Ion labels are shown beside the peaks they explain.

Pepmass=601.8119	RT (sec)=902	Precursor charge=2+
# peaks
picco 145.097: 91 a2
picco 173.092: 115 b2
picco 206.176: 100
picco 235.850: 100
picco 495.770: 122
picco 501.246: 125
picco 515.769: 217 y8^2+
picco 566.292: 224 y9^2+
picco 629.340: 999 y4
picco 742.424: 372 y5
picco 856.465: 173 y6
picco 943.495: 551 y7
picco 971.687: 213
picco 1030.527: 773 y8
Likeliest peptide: ATSSNIYYRK, almost certain
Modifications: none
Mass error: +0.1 ppm
Source protein: Uncharacterized protein (SS50377_10701, V6LZ74)
Residues: 913-922
Order not fixed by the main ion series: Y7-K10

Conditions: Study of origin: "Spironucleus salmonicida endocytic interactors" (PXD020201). The origin of the sample is Spironucleus salmonicida. Proteolytic enzyme: trypsin. Acquired on Orbitrap Fusion Lumos.